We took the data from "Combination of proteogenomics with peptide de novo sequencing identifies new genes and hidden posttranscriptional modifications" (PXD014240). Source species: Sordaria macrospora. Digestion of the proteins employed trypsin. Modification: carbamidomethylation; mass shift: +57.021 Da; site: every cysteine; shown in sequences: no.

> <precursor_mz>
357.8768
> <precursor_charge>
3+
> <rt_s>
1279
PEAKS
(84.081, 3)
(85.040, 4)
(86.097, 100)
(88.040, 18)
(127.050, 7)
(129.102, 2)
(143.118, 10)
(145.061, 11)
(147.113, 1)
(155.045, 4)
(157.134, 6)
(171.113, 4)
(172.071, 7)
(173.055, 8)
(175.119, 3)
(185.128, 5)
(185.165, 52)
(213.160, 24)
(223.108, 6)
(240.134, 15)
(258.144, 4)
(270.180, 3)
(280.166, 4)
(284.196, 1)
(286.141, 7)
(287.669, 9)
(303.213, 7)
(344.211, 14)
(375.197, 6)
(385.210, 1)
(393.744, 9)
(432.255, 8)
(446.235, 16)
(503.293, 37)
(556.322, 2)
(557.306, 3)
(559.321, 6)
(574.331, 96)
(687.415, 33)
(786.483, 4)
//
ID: DGIVLAAERK (prob. 0.99)
Formula: C46H82N14O15
Monoisotopic mass: 1070.6084 Da
Mass error: +0.2 ppm
Explained intensity: 87%
Cleavages seen: 8 of 9
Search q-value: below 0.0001
From protein: Proteasome subunit alpha type (SMACR_06967, A0A8S8ZLQ7)
Residues: 41-50
Organism: Sordaria macrospora
Identified fragments: 147.113 -> y1 | 303.213 -> y2 | 432.255 -> y3 | 503.293 -> y4 | 574.331 -> y5 | 287.669 -> y5 2+ | 687.415 -> y6 | 344.211 -> y6 2+ | 786.483 -> y7 | 393.744 -> y7 2+ | 173.055 -> b2 | 286.141 -> b3 | 385.210 -> b4 | 129.102 -> y1-H2O | 556.322 -> y5-H2O | 557.306 -> y5-NH3 | 155.045 -> b2-H2O | 88.040 -> a1 | 145.061 -> a2 | 258.144 -> a3 | 143.118 -> GI-CO internal | 157.134 -> LA-CO internal | 171.113 -> GI internal | 185.128 -> LA internal | 185.165 -> IV-CO internal | 213.160 -> IV internal | 270.180 -> GIV internal | 284.196 -> VLA internal | 84.081 -> imm. K-NH3 | 86.097 -> imm. L/I